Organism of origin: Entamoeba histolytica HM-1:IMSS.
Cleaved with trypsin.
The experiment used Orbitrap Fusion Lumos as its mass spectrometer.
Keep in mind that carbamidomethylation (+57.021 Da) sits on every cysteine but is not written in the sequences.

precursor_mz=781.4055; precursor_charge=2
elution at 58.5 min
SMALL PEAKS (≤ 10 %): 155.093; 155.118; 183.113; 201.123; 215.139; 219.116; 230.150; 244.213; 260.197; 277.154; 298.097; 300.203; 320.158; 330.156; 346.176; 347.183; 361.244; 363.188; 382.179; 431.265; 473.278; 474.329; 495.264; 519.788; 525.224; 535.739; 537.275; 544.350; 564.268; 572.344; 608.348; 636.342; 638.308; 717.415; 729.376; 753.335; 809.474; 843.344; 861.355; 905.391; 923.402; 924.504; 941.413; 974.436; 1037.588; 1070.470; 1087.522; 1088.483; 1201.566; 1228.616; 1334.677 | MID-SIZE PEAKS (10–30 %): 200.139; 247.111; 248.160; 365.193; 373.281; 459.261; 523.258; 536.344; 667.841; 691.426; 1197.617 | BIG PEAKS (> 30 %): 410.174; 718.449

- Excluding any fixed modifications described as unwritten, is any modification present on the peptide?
  Negative.

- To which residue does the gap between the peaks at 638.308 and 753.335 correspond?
  The difference is 115.027, which corresponds to aspartate (D), residue mass 115.027.

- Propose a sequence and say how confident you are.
  NIHCIDSTFIITK, 99%

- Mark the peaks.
  200.139 [a2], 230.150 [y2-H2O], 248.160 [y2], 347.183 [b3-H2O], 361.244 [y3], 365.193 [b3], 474.329 [y4], 525.224 [b4], 535.739 [b9-H2O++], 638.308 [b5], 667.841 [y11++], 753.335 [b6], 809.474 [y7], 923.402 [b8-H2O], 924.504 [y8], 941.413 [b8], 1037.588 [y9], 1070.470 [b9-H2O], 1088.483 [b9], 1197.617 [y10], 1201.566 [b10], 1334.677 [y11]

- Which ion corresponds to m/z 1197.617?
  What appears at m/z 1197.617 is y10, namely the last 10 residues (CIDSTFIITK), charge 1+.

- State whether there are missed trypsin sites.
  No, none.

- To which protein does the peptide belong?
  Cleavage and polyadenylation specificity factor subunit, putative (EHI_106110, C4M386), residues 972 to 984.

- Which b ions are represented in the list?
  b3, b4, b5, b6, b8, b9 and b10.